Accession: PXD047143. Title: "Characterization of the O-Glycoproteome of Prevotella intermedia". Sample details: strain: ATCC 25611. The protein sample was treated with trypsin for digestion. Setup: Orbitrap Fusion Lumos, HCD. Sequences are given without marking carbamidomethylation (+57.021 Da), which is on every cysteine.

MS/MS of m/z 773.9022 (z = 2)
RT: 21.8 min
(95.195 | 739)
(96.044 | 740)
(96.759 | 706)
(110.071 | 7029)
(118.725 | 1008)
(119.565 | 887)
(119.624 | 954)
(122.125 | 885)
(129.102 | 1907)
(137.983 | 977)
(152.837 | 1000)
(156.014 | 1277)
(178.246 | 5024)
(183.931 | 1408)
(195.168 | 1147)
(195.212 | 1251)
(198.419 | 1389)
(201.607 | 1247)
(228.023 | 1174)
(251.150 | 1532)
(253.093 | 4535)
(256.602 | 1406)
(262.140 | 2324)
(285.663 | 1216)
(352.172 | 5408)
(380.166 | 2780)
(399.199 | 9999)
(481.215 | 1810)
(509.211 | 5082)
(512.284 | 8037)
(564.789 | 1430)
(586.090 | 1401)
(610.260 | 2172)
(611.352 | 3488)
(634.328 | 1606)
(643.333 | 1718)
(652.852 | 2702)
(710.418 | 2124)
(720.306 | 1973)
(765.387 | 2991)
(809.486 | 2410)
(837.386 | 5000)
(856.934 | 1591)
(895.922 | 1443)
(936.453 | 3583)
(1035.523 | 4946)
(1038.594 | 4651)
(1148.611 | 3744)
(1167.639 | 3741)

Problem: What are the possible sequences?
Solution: {"AGNHETQVVVLHDK": "99%"}

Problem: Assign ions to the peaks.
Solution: y3 at 399.20, y4 at 512.28, imm H at 110.07, a4 at 352.17, b5 at 509.21, b8 at 837.39, b10 at 1035.52, y9 at 1038.59, internal-HD at 253.09, b11 at 1148.61, y10 at 1167.64, b9 at 936.45, y5 at 611.35, parent-NH3++ at 765.39, b4 at 380.17, y11++ at 652.85, y7 at 809.49, y2 at 262.14, b6 at 610.26, y6 at 710.42, b7-H2O at 720.31, y1-H2O at 129.10, a5 at 481.22, b12++ at 643.33, b12-H2O++ at 634.33, internal-LH at 251.15

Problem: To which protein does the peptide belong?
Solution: Uncharacterized protein (CUB97_03205, A0A2G9IE17), residues 62 to 75 (shared; other genes: 11).

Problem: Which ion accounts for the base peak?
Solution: What appears at m/z 399.199 is y3, namely the last 3 residues (HDK), charge 1+.

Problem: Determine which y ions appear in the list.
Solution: y2, y3, y4, y5, y6, y7, y9, y10 and y11.